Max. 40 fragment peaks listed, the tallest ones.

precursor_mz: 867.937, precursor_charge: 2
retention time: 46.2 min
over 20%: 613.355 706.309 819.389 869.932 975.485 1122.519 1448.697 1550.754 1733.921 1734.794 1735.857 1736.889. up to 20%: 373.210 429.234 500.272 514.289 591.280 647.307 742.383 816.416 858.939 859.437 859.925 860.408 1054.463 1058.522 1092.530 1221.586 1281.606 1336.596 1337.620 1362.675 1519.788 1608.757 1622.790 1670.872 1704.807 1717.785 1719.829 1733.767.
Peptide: IATLDVM[+15.9949]GVLDAM[+15.9949]PEK
Estimated confidence: near certain, 99%
Chemical formula: C74H127N17O26S2
Calculated monoisotopic mass: 1733.8580 Da
Matched intensity: 40%
Bonds covered: 9 of 15
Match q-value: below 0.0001
Order taken from the database: I1-A2, T3-L4, G8-V9, A12-M13, P14-K16
Fragment ions: y3 at 373.210, y5 at 591.280, y6 at 706.309, y7 at 819.389, y9 at 975.485, y10 at 1122.519, y11 at 1221.586, y12 at 1336.596, y14 at 1550.754, b5 at 514.289, b6 at 613.355, b13 at 1362.675, y10-CH4SO at 1058.522, b7-H2O at 742.383, parent-H2O 2+ at 858.939, parent-NH3 2+ at 859.437, int(TLDV) at 429.234

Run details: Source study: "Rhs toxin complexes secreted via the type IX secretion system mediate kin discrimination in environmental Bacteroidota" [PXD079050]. The specimen is from Chryseobacterium nematophagum. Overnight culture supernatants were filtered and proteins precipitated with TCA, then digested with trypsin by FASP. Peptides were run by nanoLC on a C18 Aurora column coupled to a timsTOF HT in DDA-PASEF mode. Sample details: material: culture supernatant (secreted proteins); time: overnight culture; extract: TCA precipitation. Cleaved with trypsin. The instrument in this experiment was timsTOF HT.